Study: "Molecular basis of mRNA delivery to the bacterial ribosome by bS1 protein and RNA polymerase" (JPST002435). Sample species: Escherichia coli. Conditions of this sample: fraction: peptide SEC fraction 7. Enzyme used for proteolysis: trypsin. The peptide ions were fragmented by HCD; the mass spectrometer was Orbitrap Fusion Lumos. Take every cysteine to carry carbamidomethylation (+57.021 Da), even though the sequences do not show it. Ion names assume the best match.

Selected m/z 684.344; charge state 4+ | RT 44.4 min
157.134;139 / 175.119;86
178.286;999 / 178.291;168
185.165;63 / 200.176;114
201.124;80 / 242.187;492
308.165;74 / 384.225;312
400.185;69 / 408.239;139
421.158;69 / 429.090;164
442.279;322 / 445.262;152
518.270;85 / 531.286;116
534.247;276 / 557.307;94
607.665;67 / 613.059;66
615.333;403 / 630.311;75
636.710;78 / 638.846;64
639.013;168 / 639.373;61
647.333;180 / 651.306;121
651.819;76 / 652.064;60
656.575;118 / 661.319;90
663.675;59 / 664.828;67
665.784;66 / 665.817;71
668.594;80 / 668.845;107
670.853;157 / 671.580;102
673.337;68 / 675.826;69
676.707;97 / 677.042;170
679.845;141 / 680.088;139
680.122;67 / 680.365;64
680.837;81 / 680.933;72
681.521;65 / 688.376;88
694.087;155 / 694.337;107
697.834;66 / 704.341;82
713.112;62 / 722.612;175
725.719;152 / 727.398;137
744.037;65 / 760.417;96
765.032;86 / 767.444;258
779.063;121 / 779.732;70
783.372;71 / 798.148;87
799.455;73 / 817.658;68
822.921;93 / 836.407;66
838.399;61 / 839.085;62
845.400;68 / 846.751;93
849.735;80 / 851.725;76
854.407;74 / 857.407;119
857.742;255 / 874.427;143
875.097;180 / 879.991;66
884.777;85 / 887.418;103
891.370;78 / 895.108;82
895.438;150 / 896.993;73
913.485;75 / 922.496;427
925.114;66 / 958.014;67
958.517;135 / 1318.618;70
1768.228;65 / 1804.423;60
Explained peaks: 175.119 [y1], 442.279 [y4], 557.307 [y5], 767.444 [y7], 384.225 [y7++], 670.853 [y12++], 727.398 [y13++], 922.496 [y17++], 615.333 [y17+++], 958.014 [y18++], 639.013 [y18+++], 676.707 [y19+++], 725.719 [y20+++], 779.063 [y21+++], 613.059 [y22++++], 874.427 [y24+++], 400.185 [b4], 891.370 [b8], 697.834 [b13++], 765.032 [b21+++], 913.485 [y17-H2O++], 679.845 [precursor-H2O++++], 680.088 [precursor-NH3++++], 421.158 [int(CM[+15.9949]L)], 677.042 [y19+++ isotope], 958.517 [y18++ isotope]
Proposed peptides:
#1 IGDNCM[+15.9949]LAPGVHIYTATHPIDPVAR (0.99)
Theoretical neutral mass: 2733.3367 Da
Matched intensity: 33%
Bonds covered: 13 of 24
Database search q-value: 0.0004
Protein: Maltose O-acetyltransferase (maa, P77791)
Location: 96-120
Neutral mass: 2733.347 Da
Residues whose order the peaks leave open: G2-D3, P9-H12, Y14-H18, P19-I20, P22-A24